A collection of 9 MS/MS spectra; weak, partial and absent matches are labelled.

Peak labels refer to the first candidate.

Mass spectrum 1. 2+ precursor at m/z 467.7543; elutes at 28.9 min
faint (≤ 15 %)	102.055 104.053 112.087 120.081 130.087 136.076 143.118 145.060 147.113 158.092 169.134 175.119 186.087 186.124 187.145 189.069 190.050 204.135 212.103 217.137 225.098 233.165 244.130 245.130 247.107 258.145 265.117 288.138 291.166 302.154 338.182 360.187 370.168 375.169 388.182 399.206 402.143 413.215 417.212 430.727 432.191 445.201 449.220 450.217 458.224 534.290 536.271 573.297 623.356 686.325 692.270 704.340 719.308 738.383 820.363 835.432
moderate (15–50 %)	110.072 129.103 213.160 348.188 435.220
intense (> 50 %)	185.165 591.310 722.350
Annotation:
- 147.113: y1+
- 204.135: y2+
- 291.166: y3+
- 348.188: y4+
- 435.220: y5+
- 534.290: y6+
- 591.310: y7+
- 722.350: y8+
- 835.432: y9+
- 213.160: b2+
- 129.103: y1-H2O+
- 130.087: y1-NH3+
- 186.124: y2-H2O+
- 417.212: y5-H2O+
- 573.297: y7-H2O+
- 704.340: y8-H2O+
- 185.165: a2+
- 145.060: SG internal
- 189.069: MG internal
- 217.137: LM-CO internal
- 244.130: GVS internal
- 245.130: LM internal
- 288.138: MGV internal
- 302.154: LMG internal
- 375.169: MGVS internal
- 104.053: imm M
Candidates, best first: {"VLMGVSGSGK": 0.99}
Termini: one end was not made by the enzyme

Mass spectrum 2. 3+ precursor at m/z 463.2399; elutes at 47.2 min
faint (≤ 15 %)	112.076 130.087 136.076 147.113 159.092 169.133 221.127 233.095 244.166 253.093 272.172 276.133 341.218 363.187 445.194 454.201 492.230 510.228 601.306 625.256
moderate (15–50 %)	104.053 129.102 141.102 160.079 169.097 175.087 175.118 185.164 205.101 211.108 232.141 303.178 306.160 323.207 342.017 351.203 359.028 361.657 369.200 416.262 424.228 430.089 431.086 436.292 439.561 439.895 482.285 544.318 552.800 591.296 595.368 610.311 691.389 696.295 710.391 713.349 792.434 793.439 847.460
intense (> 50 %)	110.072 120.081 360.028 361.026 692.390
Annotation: none
Candidates, best first: no confident match

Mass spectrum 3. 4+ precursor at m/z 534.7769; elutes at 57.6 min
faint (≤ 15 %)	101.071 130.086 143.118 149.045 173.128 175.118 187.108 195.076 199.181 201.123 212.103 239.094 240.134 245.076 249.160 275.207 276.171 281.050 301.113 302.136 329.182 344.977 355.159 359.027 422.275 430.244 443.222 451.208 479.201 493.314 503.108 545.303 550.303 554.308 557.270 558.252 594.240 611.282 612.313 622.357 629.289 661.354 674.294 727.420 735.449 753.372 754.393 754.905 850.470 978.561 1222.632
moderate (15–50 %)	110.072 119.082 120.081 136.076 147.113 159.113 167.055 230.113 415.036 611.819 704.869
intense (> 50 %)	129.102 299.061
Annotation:
- 147.113: y1+
- 275.207: y2+
- 422.275: y3+
- 493.314: y4+
- 622.357: y5+
- 850.470: y7+
- 978.561: y8+
- 554.308: y9++
- 1222.632: y10+
- 611.819: y10++
- 661.354: y11++
- 704.869: y12++
- 230.113: b2+
- 329.182: b3+
- 443.222: b4+
- 558.252: b5+
- 629.289: b6+
- 129.102: y1-H2O+
- 130.086: y1-NH3+
- 545.303: y9-H2O++
- 212.103: b2-H2O+
- 611.282: b6-H2O+
- 301.113: NN[Deamidated]A internal
- 302.136: SVD internal
- 101.071: imm Q
- 120.081: imm F
Candidates, best first: {"TQVNN[Deamidated]AVSVDEKDIEAFKK": 0.75, "TQVN[Deamidated]NAVSVDEKDIEAFKK": 0.25}

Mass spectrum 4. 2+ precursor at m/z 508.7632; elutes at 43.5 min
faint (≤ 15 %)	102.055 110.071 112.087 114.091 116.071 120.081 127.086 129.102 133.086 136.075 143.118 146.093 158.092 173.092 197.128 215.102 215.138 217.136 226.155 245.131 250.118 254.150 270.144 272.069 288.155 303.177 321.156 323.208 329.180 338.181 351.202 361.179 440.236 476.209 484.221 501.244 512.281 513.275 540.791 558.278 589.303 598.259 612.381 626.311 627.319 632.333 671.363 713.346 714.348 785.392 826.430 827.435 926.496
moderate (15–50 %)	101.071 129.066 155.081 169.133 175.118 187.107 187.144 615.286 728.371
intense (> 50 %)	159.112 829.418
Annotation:
- 175.118: y1+
- 338.181: y2+
- 501.244: y3+
- 615.286: y4+
- 728.371: y5+
- 829.418: y6+
- 187.107: b2+
- 288.155: b3+
- 158.092: y1-NH3+
- 321.156: y2-NH3+
- 484.221: y3-NH3+
- 598.259: y4-NH3+
- 270.144: b3-H2O+
- 159.112: a2+
- 187.144: TL-CO internal
- 197.128: TL-H2O internal
- 215.138: TL internal
- 329.180: TLN internal
- 112.087: imm R-NH3
- 136.075: imm Y
Candidates, best first: {"SVTLNYYR with an M+1 precursor": 0.99}

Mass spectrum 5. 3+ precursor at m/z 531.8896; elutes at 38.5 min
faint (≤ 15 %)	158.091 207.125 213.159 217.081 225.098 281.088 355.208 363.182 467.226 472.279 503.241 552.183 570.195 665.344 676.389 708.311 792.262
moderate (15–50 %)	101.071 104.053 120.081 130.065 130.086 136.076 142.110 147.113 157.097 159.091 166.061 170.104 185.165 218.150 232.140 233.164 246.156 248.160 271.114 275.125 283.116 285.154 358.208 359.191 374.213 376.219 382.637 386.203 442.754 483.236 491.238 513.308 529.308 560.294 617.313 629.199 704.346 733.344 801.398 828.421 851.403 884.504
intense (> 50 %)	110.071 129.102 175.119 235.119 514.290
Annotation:
- 175.119: y1+
- 246.156: y2+
- 374.213: y3+
- 560.294: y4+
- 617.313: y5+
- 704.346: y6+
- 801.398: y7+
- 629.199: b5+
- 792.262: b6+
- 158.091: y1-NH3+
- 217.081: a2+
- 101.071: imm Q
- 110.071: imm H
- 136.076: imm Y
- 159.091: imm W
Candidates, best first: {"DESHC[Carbamidomethyl]YPSGWQAR with an M+1 precursor": 0.99}

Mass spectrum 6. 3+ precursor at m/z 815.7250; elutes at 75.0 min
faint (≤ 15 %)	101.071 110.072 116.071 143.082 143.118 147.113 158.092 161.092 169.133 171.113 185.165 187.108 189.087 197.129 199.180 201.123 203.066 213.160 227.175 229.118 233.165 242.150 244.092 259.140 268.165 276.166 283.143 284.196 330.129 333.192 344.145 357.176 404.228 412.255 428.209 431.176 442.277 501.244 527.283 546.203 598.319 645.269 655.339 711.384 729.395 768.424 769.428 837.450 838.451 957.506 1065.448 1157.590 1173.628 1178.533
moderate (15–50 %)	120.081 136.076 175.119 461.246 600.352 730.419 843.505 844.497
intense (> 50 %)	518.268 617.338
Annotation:
- 147.113: y1+
- 333.192: y2+
- 404.228: y3+
- 600.352: y5+
- 729.395: y6+
- 957.506: y8+
- 189.087: b2+
- 1065.448: b10+
- 1178.533: b11+
- 711.384: y6-H2O+
- 161.092: a2+
- 268.165: PVA internal
- 110.072: imm H
- 120.081: imm F
- 136.076: imm Y
Candidates, best first: {"STDDPDHPTVLYFLDEPVAWK": 0.90}
Termini: one end was not made by the enzyme

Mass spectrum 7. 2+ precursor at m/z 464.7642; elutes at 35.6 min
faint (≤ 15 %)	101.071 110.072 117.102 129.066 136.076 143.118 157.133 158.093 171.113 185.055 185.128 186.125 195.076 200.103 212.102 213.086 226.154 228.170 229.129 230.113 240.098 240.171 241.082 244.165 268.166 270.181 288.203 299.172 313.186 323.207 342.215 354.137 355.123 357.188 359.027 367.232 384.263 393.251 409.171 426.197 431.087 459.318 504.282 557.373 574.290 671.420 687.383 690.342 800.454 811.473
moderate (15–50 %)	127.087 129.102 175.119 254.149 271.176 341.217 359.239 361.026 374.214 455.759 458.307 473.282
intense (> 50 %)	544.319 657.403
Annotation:
- 175.119: y1+
- 574.290: y5+
- 687.383: y6+
- 171.113: b2+
- 158.093: y1-NH3+
- 143.118: a2+
- 455.759: precursor-H2O++
Candidates, best first: {"VAALN[Deamidated]GLNR": 0.35, "VAALNGLN[Deamidated]R": 0.10}

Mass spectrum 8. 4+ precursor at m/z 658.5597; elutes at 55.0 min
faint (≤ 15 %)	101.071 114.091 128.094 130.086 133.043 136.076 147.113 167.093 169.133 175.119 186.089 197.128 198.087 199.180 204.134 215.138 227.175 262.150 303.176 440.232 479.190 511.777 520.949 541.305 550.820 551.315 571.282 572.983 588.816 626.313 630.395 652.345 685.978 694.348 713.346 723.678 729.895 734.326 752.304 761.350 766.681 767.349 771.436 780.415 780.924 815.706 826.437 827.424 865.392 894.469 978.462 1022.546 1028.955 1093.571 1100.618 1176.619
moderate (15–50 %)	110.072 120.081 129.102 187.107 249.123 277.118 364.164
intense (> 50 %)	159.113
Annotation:
- 147.113: y1+
- 204.134: y2+
- 364.164: y3+
- 479.190: y4+
- 752.304: y6+
- 865.392: y7+
- 978.462: y8+
- 685.978: y16+++
- 723.678: y17+++
- 766.681: y18+++
- 815.706: y19+++
- 187.107: b2+
- 129.102: y1-H2O+
- 130.086: y1-NH3+
- 159.113: a2+
- 197.128: LT-H2O internal
- 199.180: LI-CO internal
- 215.138: LT internal
- 227.175: LI internal
- 249.123: FE-CO internal
- 277.118: FE internal
- 101.071: imm Q
- 110.072: imm H
- 120.081: imm F
- 133.043: imm C(cam)
Candidates, best first: {"SVFELTQQHHHDH[Carbamidomethyl]LIC[Carbamidomethyl]LDC[Carbamidomethyl]GK": 0.15, "SVFELTQQHHH[Carbamidomethyl]DHLIC[Carbamidomethyl]LDC[Carbamidomethyl]GK": 0.15, "SVFELTQQHH[Carbamidomethyl]HDHLIC[Carbamidomethyl]LDC[Carbamidomethyl]GK": 0.15, "SVFELTQQH[Carbamidomethyl]HHDHLIC[Carbamidomethyl]LDC[Carbamidomethyl]GK": 0.15}

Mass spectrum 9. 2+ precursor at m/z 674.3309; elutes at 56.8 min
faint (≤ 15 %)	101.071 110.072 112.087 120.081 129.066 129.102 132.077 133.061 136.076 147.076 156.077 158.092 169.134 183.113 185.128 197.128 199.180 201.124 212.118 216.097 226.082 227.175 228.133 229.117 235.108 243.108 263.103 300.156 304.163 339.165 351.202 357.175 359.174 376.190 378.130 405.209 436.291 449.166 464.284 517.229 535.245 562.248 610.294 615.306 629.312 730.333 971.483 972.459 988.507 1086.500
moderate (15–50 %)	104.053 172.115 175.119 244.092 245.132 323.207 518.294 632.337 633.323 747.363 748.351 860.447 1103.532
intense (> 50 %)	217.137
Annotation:
- 175.119: y1+
- 304.163: y2+
- 405.209: y3+
- 518.294: y4+
- 632.337: y5+
- 747.363: y6+
- 860.447: y7+
- 988.507: y8+
- 1103.532: y9+
- 245.132: b2+
- 158.092: y1-NH3+
- 615.306: y5-NH3+
- 730.333: y6-NH3+
- 971.483: y8-NH3+
- 1086.500: y9-NH3+
- 217.137: a2+
- 201.124: LN[Deamidated]-CO internal
- 216.097: N[Deamidated]Q-CO internal
- 228.133: NL internal
- 229.117: LN[Deamidated] internal
- 244.092: N[Deamidated]Q internal
- 357.175: LN[Deamidated]Q internal
- 101.071: imm Q
- 104.053: imm M
- 112.087: imm R-NH3
Candidates, best first: {"MLN[Deamidated]QLDNLTER": 0.90, "MLNQ[Deamidated]LDNLTER": 0.05}

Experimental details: Proteins were subjected to digestion with trypsin. Instrument: Q Exactive HF, HCD.